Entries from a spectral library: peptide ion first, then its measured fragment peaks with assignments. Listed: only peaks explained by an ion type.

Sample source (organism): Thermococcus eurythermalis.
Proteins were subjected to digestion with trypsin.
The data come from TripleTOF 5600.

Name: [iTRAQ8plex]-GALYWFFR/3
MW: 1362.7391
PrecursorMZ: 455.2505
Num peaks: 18
136.075 100 immonium Y
158.090 15 y(1)-NH3
159.090 50 immonium W
175.116 35 y(1)
305.156 13 y(2)-NH3
322.152 16 internal-YW-CO
322.185 22 y(2)
350.149 7 internal-YW
362.232 65 b(1)
405.278 49 a(2)
433.264 76 b(2)
452.228 17 y(3)-NH3
469.253 46 y(3)
518.352 19 a(3)
546.357 29 b(3)
655.330 53 y(4)
709.415 9 b(4)
818.403 22 y(5)
Confidence in the match: confident, 99%

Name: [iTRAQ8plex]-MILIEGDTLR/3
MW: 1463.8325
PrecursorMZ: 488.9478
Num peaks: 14
175.117 42 y(1)
215.138 12 internal-TL
271.177 10 y(2)-NH3
288.204 12 y(2)
389.249 33 y(3)
408.266 6 a(1)
436.248 100 b(1)
521.344 17 a(2)
549.336 68 b(2)
561.301 35 y(5)
662.420 20 b(3)
672.335 10 y(6)-H2O
690.330 28 y(6)
803.432 17 y(7)
Confidence in the match: confident, 99%

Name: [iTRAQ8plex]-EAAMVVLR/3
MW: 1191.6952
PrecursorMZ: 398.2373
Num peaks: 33
104.052 17 immonium M
112.086 3 immonium R-NH3
158.094 25 y(1)-NH3
171.147 12 internal-VV-CO
175.088 6 internal-AM-CO
175.117 53 y(1)
185.162 13 internal-VL-CO
199.142 8 internal-VV
203.083 6 internal-AM
203.120 21 internal-MV-CO
213.158 8 internal-VL
231.116 14 internal-MV
271.175 27 y(2)-NH3
288.202 17 y(2)
302.154 5 internal-AMV
305.211 8 intact tag
330.185 6 internal-MVV
370.241 8 y(3)-NH3
373.186 2 internal-AAMV
387.270 50 y(3)
406.256 9 a(1)
434.251 100 b(1)
477.292 12 a(2)
486.337 52 y(4)
487.284 3 b(2)-H2O
505.288 60 b(2)
548.333 9 a(3)
576.326 37 b(3)
617.381 34 y(5)
679.373 2 a(4)
688.420 8 y(6)
707.362 3 b(4)
759.462 4 y(7)
Confidence in the match: confident, 99%

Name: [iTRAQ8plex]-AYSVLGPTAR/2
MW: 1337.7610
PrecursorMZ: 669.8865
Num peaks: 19
175.118 9 y(1)
246.157 2 y(2)
305.214 4 intact tag
376.247 20 b(1)
444.257 3 y(4)
484.248 2 y(5)-NH3
501.271 5 y(5)
511.325 3 a(2)
539.317 4 b(2)
608.326 2 b(3)-H2O
614.358 2 y(6)
626.346 6 b(3)
707.416 2 b(4)-H2O
713.443 5 y(7)
725.424 5 b(4)
800.466 10 y(8)
838.501 5 b(5)
963.534 11 y(9)
1338.773 100 precursor
Confidence in the match: confident, 99%

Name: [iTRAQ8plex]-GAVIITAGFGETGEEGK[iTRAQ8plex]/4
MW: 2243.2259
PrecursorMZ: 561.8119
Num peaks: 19
102.055 7 immonium E
141.064 4 internal-TG-H2O
145.096 12 internal-TA-CO
159.074 8 internal-TG
173.091 7 internal-TA
187.068 9 internal-GE
305.212 9 intact tag
362.228 22 b(1)
405.280 5 a(2)
433.269 87 b(2)
451.311 18 y(1)
504.340 22 a(3)
508.343 23 y(2)
532.338 100 b(3)
619.362 5 y(3)-H2O
637.375 16 y(3)
645.416 66 b(4)
758.496 9 b(5)
766.430 6 y(4)
Confidence in the match: confident, 99%